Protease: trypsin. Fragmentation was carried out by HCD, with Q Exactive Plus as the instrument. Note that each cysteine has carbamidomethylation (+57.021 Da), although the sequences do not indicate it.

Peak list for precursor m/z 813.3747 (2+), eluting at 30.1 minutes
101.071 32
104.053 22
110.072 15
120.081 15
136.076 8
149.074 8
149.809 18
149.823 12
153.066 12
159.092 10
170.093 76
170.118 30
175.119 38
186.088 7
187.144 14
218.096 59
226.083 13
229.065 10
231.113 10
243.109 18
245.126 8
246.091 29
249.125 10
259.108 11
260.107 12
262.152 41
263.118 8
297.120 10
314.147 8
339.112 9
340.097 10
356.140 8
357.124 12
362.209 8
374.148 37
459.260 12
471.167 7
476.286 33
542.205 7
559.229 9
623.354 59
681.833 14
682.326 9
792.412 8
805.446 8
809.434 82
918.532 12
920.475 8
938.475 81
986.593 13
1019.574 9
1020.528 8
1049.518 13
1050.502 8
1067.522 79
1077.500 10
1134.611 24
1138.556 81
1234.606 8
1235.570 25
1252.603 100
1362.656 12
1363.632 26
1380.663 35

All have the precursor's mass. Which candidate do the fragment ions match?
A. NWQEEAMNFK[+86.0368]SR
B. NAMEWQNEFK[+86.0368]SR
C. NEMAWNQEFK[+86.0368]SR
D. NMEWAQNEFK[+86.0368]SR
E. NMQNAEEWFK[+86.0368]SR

(E)

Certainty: probable, 90%
Ion assignments:
m/z 175.119: y1
m/z 262.152: y2
m/z 476.286: y3
m/z 623.354: y4
m/z 809.434: y5
m/z 938.475: y6
m/z 1067.522: y7
m/z 1138.556: y8
m/z 1252.603: y9
m/z 1380.663: y10
m/z 246.091: b2
m/z 374.148: b3
m/z 559.229: b5
m/z 245.126: y2-NH3
m/z 459.260: y3-NH3
m/z 792.412: y5-NH3
m/z 920.475: y6-H2O
m/z 1049.518: y7-H2O
m/z 1050.502: y7-NH3
m/z 1234.606: y9-H2O
m/z 1235.570: y9-NH3
m/z 1362.656: y10-H2O
m/z 1363.632: y10-NH3
m/z 681.833: y10-H2O(2+)
m/z 682.326: y10-NH3(2+)
m/z 229.065: b2-NH3
m/z 356.140: b3-H2O
m/z 357.124: b3-NH3
m/z 471.167: b4-NH3
m/z 542.205: b5-NH3
m/z 218.096: a2
m/z 186.088: int. NA
m/z 243.109: int. QN
m/z 260.107: int. MQ
m/z 314.147: int. QNA
m/z 362.209: int. FK[+86.0368]
m/z 101.071: Q immonium
m/z 104.053: M immonium
m/z 120.081: F immonium
m/z 159.092: W immonium